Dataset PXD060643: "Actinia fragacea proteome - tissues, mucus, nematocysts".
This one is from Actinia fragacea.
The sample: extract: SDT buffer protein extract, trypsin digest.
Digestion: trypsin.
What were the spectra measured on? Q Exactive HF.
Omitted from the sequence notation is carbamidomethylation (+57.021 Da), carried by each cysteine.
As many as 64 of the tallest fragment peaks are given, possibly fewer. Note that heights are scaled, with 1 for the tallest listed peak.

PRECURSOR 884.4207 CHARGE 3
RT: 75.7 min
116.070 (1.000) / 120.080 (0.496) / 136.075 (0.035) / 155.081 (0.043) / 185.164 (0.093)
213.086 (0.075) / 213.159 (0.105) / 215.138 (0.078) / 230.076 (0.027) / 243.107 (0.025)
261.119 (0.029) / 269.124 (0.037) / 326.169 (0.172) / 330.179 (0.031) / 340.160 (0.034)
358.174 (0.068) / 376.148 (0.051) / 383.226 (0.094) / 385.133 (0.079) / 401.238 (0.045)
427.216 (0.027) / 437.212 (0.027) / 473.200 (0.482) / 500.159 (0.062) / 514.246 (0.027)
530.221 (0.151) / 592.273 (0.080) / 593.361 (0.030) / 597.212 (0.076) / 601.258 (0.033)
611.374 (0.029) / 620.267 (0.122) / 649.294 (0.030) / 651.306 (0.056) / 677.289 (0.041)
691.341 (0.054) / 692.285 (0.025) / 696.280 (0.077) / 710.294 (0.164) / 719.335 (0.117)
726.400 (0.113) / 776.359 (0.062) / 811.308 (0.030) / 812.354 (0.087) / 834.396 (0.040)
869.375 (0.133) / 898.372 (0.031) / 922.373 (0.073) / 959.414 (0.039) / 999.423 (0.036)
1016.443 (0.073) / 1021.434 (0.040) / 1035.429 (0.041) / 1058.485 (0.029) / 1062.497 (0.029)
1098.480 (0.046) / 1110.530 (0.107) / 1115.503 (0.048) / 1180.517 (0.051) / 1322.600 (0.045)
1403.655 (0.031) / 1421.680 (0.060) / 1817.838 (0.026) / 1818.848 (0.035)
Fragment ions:
116.070: y1
120.080: F immonium
136.075: Y immonium
155.081: int. GP
185.164: a2
213.086: int. DP
213.159: b2
215.138: y2
243.107: int. NAG
269.124: int. GPN
326.169: int. PID
340.160: int. GPNA
358.174: int. PPY
376.148: int. PYD
383.226: b4-18
385.133: int. DPDG
401.238: b4
427.216: int. TPID
437.212: int. PNAGP
473.200: int. PPYD
593.361: b6-18
597.212: int. PDGDPD
611.374: b6
620.267: int. PPYDF
719.335: y6-18
726.400: b7
834.396: y7
1058.485: y10-18
1110.530: b11
1322.600: b13
1403.655: b14-18
1421.680: b14
1817.838: b19
1818.848: b19 13C
Proposed sequence: LVSTPIDPDGDPDVGPNAGPPYDFVP (very likely, 90%)
PTMs: none | Molecular formula: C120H175N27O41 | Calculated monoisotopic mass: 2650.2439 Da | Precursor mass error: -1.4 ppm | Explained intensity: 70% | Cleavages seen: 10 of 25 | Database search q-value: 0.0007 | Precursor neutral mass: 2650.240 Da